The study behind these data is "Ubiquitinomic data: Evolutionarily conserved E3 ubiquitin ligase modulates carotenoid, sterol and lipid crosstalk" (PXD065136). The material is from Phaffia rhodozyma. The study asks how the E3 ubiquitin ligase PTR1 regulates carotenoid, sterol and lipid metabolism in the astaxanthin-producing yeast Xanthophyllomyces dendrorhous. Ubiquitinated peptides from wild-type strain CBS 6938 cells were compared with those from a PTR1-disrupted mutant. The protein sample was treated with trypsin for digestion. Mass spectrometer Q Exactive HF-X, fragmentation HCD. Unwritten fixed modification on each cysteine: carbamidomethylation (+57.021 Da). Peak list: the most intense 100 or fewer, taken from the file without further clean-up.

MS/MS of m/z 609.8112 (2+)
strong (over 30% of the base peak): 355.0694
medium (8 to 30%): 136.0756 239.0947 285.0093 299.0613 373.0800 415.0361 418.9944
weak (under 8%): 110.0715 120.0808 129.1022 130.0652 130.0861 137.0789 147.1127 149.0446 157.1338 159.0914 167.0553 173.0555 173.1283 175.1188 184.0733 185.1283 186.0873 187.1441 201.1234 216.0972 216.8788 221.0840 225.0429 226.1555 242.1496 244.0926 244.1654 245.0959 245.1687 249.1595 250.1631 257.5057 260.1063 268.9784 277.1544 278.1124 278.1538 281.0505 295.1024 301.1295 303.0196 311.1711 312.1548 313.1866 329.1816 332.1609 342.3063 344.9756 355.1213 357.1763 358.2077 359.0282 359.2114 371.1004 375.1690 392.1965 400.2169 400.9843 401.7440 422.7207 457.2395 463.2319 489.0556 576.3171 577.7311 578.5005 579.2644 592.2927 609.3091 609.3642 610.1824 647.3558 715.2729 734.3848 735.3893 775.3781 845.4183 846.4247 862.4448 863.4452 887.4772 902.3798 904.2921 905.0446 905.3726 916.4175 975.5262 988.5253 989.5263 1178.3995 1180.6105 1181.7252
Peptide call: GDALQSAIANMK
Est. probability: 0.90
Modified residues: none
Elemental formula: C50H87N15O18S
Explained intensity: 13%
Bonds covered: 10 of 11
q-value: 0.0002
Precursor neutral mass: 1217.608 Da
Order not fixed by the main ion series: G1-D2
Annotation: 129.10 y1-H2O, 130.09 y1-NH3, 147.11 y1, 173.06 b2, 216.10 a3, 244.09 b3, 245.10 b3 iso1, 278.15 y2, 329.18 a4, 357.18 b4, 375.17 y3-NH3, 392.20 y3, 422.72 y8-H2O++, 463.23 y4, 576.32 y5, 647.36 y6, 734.38 y7, 735.39 y7 iso1, 845.42 y8-NH3, 846.42 y8-NH3 iso1, 862.44 y8, 863.45 y8 iso1, 975.53 y9